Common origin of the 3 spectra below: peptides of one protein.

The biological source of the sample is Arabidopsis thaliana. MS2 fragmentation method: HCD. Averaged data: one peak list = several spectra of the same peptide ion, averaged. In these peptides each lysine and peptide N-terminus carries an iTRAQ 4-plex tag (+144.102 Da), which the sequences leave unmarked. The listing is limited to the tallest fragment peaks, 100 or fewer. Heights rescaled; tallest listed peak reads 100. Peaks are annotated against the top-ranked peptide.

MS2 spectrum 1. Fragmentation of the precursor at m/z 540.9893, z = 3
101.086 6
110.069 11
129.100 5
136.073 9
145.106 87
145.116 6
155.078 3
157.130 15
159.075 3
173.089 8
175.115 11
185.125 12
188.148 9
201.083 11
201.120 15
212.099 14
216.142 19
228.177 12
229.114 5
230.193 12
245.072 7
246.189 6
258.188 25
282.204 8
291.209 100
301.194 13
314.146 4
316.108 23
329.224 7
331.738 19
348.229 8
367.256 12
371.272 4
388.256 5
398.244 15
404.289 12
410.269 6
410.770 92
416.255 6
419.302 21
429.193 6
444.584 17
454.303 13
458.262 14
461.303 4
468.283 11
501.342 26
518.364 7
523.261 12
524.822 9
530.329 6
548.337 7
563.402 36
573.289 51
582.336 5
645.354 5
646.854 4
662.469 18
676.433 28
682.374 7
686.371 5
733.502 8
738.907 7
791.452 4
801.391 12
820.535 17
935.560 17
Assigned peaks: 291.209: y_1+ +K | 563.402: y_2+ +K | 282.204: y_2++ | 662.469: y_3+ +V | 331.738: y_3++ | 733.502: y_4+ +A | 367.256: y_4++ | 820.535: y_5+ +S | 410.770: y_5++ | 935.560: y_6+ +D | 468.283: y_6++ | 524.822: y_7++ +I | 582.336: y_8++ +D | 646.854: y_9++ +E | 682.374: y_10++ +A | 258.188: b_1+ +L | 329.224: b_2+ +A | 458.262: b_3+ +E | 573.289: b_4+ +D | 686.371: b_5+ +I | 801.391: b_6+ +D | 230.193: a_1+ | 159.075: int SA | 173.089: int AE-CO | 201.083: int AE | 201.120: int DI-CO | 229.114: int DI | 245.072: int ED | 316.108: int AED | 429.193: int AEDI | 530.329: int SAVK | 145.106: whole tag
Proposed peptide: LAEDIDSAVKK
Certainty: confident

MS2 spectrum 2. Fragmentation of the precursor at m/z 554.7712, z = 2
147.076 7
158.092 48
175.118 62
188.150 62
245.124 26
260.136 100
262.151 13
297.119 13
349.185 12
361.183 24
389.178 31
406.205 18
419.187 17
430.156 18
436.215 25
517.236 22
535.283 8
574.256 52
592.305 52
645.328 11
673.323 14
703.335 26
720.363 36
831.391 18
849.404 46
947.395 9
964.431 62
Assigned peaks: 175.118: y_1+ +R | 262.151: y_2+ +S | 349.185: y_3+ +S | 436.215: y_4+ +S | 535.283: y_5+ +V | 592.305: y_6+ +G | 720.363: y_7+ +Q | 849.404: y_8+ +E | 260.136: b_1+ +D | 389.178: b_2+ +E | 517.236: b_3+ +Q | 574.256: b_4+ +G | 673.323: b_5+ +V | 158.092: y_1-NH3+ | 245.124: y_2-NH3+ | 419.187: y_4-NH3+ | 703.335: y_7-NH3+ | 831.391: y_8-H2O+ | 361.183: a_2+ | 645.328: a_5+
Proposed peptide: DEQGVSSSR
Certainty: confident

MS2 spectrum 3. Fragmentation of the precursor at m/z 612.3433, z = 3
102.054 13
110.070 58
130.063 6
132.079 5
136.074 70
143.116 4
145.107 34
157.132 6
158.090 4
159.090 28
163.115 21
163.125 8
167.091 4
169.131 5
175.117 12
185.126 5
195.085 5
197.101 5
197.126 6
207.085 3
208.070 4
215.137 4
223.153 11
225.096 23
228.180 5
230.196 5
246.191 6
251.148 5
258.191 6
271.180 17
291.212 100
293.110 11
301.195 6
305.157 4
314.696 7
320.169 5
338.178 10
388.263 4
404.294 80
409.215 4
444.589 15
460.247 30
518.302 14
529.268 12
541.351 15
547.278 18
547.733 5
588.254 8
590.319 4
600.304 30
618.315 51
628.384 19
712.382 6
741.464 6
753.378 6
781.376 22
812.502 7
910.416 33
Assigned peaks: 291.212: y_1+ +K | 404.294: y_2+ +I | 541.351: y_3+ +H | 271.180: y_3++ | 628.384: y_4+ +S | 314.696: y_4++ | 741.464: y_5+ +L | 812.502: y_6+ +A | 258.191: b_1+ +L | 460.247: b_3+ +SD | 547.278: b_4+ +S | 618.315: b_5+ +A | 781.376: b_6+ +Y | 910.416: b_7+ +E | 529.268: b_4-H2O+ | 600.304: b_5-H2O+ | 230.196: a_1+ | 590.319: a_5+ | 753.378: a_6+ | 157.132: int IA-CO | 185.126: int IA | 197.101: int SH-CO | 207.085: int SH-H2O | 223.153: int HI-CO | 225.096: int SH | 251.148: int HI | 293.110: int YE | 320.169: int LSH-H2O | 338.178: int LSH | 409.215: int ALSH | 102.054: Imm-E | 110.070: Imm-H | 136.074: Imm-Y | 145.107: whole tag
Proposed peptide: LSDSAYEIALSHIK
Certainty: confident

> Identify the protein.
ATP-dependent zinc metalloprotease FTSH 2, chloroplastic (FTSH2, O80860).

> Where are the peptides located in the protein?
DEQGVSSSR (83-91), LAEDIDSAVKK (614-624), LSDSAYEIALSHIK (625-638).

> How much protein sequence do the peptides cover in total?
The protein has 695 residues and they cover 34 of them (5%).